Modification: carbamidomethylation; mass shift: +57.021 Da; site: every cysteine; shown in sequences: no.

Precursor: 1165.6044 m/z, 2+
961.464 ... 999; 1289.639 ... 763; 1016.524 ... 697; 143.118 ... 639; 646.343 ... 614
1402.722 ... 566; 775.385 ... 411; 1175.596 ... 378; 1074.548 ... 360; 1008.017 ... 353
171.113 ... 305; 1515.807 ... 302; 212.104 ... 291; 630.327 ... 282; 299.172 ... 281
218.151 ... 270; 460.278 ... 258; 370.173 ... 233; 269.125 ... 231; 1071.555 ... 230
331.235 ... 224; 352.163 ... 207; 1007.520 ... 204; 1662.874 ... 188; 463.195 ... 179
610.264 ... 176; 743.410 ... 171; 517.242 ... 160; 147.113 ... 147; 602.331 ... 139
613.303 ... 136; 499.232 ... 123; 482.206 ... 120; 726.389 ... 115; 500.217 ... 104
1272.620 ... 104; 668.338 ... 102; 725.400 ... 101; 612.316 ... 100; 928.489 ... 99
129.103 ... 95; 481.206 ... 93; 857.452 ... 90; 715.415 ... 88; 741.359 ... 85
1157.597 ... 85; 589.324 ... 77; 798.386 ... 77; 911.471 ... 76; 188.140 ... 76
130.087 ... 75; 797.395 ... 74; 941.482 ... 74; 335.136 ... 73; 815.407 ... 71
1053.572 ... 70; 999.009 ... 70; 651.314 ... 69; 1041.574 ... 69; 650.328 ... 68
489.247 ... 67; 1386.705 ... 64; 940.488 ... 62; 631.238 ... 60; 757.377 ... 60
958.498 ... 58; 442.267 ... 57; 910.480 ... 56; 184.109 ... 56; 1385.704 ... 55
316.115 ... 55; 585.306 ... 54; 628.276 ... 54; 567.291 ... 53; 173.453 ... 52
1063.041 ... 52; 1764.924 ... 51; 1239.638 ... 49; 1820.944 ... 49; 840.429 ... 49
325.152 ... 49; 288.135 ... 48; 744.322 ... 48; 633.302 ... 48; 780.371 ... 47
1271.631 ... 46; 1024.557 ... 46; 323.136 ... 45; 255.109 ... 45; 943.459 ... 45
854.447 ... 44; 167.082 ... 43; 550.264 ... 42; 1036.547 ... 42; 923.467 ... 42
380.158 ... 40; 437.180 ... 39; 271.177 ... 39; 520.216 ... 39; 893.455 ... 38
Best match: GLQPNGTFLLNTIWEGEELAK
Confidence in the match: 99%
Also possible: n/a
Formula: C106H164N26O33; Precursor mass error: -0.5 ppm; Bonds covered: 18 of 20; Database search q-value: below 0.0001
Labelled peaks:
mz,ion
961.464,y8
1289.639,y11
1016.524,y18 2+
143.118,a2
646.343,y6
1402.722,y12
775.385,y7
1175.596,y10
1074.548,y9
1008.017,y18-NH3 2+
171.113,b2
1515.807,y13
212.104,int. PN
630.327,int. PNGTFL
299.172,b3
218.151,y2
460.278,y4
370.173,int. PNGT
269.125,int. PNG
1071.555,y19-H2O 2+
331.235,y3
1007.520,y18-H2O 2+
1662.874,y14
517.242,int. PNGTF
147.113,y1
1272.620,y11-NH3
668.338,b7
928.489,b9
129.103,y1-H2O
589.324,y5
798.386,b8-NH3
911.471,b9-NH3
130.087,y1-NH3
797.395,b8-H2O
815.407,b8
651.314,b7-NH3
1041.574,b10
650.328,b7-H2O
1386.705,y12-NH3 isotope
757.377,y7-H2O
442.267,y4-H2O
910.480,b9-H2O
184.109,int. PN-CO
1385.704,y12-NH3
316.115,int. EGE
567.291,b6
1239.638,b12-NH3
1820.944,y16
1271.631,y11-H2O
1024.557,b10-NH3
943.459,y8-H2O
550.264,b6-NH3
271.177,a3

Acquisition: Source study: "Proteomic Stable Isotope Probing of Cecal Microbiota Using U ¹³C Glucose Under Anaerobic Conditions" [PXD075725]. Experimental condition: organism: mouse cecal microbiota; treatment: 100% U-13C glucose labelling; medium: deoxygenated M9 medium with 0.3 g/L sodium thioglycolate; setting: anaerobic incubation. Protease used: trypsin. Setup: Orbitrap Fusion Lumos, HCD.